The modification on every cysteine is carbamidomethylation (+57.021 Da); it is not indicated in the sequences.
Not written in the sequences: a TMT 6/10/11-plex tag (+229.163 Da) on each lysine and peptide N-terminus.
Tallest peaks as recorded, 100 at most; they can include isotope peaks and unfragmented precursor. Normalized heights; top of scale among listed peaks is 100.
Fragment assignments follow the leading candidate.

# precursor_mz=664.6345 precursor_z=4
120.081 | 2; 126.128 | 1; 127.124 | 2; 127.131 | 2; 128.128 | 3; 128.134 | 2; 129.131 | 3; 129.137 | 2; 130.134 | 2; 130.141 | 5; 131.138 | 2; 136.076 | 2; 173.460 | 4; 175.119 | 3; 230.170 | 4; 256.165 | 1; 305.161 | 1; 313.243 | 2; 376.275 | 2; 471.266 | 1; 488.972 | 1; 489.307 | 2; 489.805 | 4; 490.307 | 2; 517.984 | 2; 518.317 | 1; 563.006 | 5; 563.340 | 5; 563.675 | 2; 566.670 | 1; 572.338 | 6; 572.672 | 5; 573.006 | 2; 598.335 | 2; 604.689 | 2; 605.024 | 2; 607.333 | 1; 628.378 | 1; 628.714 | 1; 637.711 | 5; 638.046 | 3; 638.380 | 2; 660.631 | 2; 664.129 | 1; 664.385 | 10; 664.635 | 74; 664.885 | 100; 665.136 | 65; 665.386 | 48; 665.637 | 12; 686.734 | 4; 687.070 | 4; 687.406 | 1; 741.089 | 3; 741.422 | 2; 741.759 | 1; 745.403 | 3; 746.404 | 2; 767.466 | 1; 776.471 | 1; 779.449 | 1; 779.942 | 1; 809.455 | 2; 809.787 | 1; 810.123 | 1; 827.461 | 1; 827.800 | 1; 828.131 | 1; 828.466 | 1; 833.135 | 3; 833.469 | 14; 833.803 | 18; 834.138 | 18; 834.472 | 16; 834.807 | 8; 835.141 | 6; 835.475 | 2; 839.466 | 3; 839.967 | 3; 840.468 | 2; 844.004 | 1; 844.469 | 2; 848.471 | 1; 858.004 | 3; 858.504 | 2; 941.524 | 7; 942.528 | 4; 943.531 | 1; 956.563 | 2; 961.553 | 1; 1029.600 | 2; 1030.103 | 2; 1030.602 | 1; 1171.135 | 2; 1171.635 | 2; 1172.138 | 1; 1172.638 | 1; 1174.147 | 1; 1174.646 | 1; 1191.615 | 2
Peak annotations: immonium F (120.081), reporter ion (126.128), reporter ion (127.124), reporter ion (127.131), reporter ion (128.128), reporter ion (128.134), reporter ion (129.131), reporter ion (129.137), reporter ion (130.134), reporter ion (130.141), reporter ion (131.138), immonium Y (136.076), y1 (175.119), whole tag (230.170), y2-NH3 (305.161), y7 2+ (471.266), b6 3+ (488.972), b6 3+ 13C (489.307), b4 2+ (489.805), b4 2+ 13C (490.307), b7 3+ (517.984), b7 3+ 13C (518.317), b8 3+ (572.338), b8 3+ 13C (572.672), b8 3+ 13C2 (573.006), y4 (598.335), b9 3+ (604.689), b9 3+ 13C (605.024), b10 3+ (637.711), b10 3+ 13C (638.046), b10 3+ 13C2 (638.380), precursor 4+ (664.635), precursor 4+ 13C (664.885), precursor 4+ 13C2 (665.136), precursor 4+ 13C3 (665.386), b11 3+ (686.734), b11 3+ 13C (687.070), b11 3+ 13C2 (687.406), b12 3+ (741.089), b12 3+ 13C (741.422), b12 3+ 13C2 (741.759), y5 (745.403), y5 13C (746.404), b7-H2O 2+ (767.466), b7 2+ (776.471), y11 2+ (839.466), y11 2+ 13C (839.967), y11 2+ 13C2 (840.468), y6 (844.469), b8 2+ (858.004), b8 2+ 13C (858.504), y7 (941.524), y7 13C (942.528), y7 13C2 (943.531), b11 2+ (1029.600), b11 2+ 13C (1030.103), b11 2+ 13C2 (1030.602), y9 (1191.615)
Plausible peptides: {"YKLDKESYPVFYLFR": "99%"}
Modified residues: only the fixed ones
Formula: C121[13C]12H198N23[15N]3O30
Precursor error: +0.3 ppm
Bond coverage: 9 of 14
From protein: Endoplasmic reticulum resident protein 29 (ERP29, P30040)
Position in protein: 108-122

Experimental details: This sample is of Homo sapiens origin. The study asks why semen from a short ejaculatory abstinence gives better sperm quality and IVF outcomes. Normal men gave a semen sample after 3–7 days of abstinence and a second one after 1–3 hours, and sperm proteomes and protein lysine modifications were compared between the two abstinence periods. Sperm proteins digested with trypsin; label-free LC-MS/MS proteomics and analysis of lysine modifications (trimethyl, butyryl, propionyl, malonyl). Experimental condition: material: sperm from semen; clinical group: normal. Digested with trypsin. MS/MS on Orbitrap Fusion, fragmentation by HCD.